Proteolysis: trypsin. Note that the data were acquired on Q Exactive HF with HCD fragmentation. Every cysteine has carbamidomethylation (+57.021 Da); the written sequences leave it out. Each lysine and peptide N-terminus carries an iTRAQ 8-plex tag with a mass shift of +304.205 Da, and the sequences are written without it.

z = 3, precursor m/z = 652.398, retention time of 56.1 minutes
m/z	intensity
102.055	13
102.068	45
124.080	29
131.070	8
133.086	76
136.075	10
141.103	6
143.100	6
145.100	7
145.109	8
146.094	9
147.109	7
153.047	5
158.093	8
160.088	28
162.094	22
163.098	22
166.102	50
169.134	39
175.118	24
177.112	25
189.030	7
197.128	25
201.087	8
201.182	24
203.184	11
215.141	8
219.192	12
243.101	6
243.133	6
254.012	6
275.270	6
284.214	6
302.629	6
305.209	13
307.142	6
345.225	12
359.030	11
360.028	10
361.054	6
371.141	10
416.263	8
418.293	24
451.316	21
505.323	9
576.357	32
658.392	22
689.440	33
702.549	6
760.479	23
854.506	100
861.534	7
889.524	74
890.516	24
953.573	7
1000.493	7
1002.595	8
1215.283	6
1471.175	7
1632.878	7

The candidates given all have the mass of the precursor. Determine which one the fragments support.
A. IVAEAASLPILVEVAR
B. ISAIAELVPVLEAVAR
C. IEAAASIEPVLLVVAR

B; ISAIAELVPVLEAVAR.

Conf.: 99%
Ions assigned:
imm E: 102.06
y(1)-NH3: 158.09
y(1): 175.12
cleaved tag: 305.21
y(3): 345.23
y(4): 416.26
b(1): 418.29
b(2): 505.32
b(3): 576.36
y(6): 658.39
b(4): 689.44
b(5): 760.48
y(8): 854.51
a(6): 861.53
b(6): 889.52
y(9): 953.57
b(7): 1002.60